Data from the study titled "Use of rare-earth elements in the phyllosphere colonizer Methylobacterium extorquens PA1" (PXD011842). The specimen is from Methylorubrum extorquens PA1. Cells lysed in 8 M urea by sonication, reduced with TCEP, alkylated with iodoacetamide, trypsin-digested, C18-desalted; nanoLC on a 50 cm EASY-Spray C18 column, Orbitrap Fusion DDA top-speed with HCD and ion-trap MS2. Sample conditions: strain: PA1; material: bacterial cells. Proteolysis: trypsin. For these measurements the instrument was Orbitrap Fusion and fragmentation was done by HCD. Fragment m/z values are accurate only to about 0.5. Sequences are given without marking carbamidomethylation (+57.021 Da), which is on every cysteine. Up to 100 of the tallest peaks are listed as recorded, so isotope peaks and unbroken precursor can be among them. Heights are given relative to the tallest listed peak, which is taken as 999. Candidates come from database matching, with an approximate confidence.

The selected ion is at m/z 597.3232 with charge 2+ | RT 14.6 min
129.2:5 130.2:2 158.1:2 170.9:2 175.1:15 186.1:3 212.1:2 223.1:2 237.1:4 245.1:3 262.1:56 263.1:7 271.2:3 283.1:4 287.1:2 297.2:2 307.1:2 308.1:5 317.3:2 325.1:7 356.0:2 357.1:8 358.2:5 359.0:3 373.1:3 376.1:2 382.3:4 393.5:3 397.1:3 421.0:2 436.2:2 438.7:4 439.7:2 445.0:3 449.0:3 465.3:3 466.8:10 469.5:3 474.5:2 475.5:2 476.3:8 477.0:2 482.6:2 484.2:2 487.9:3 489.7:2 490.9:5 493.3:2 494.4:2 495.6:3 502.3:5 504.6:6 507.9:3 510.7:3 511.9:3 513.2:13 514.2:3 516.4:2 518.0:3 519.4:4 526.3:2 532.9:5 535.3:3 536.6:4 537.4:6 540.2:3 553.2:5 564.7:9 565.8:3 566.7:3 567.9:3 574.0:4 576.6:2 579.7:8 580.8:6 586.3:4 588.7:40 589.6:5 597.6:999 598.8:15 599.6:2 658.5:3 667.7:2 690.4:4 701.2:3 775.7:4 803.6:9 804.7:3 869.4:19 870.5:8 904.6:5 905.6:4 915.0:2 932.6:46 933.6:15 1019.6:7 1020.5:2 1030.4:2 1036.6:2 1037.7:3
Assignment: APRPNPGLESR (0.99)
Mods: none
Formula: C50H84N18O16
Intensity explained: 18%
Bond coverage: 7 of 10
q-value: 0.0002
Observed mass: 1192.632 Da
Order not fixed by the main ion series: A1-P2, P4-N5, P6-G7
Peak annotations: {"262.1": "y2", "932.6": "b9", "588.7": "parent-H2O++", "869.4": "y8", "933.6": "b9 isotope", "175.1": "y1", "513.2": "y9++", "466.8": "b9++", "803.6": "b8", "870.5": "y8 isotope", "325.1": "b3", "1019.6": "b10", "308.1": "b3-NH3", "519.4": "b5-NH3", "690.4": "b7", "804.7": "b8 isotope", "245.1": "y2-NH3", "658.5": "y6", "158.1": "y1-NH3", "307.1": "b3-H2O", "1020.5": "b10 isotope", "297.2": "a3"}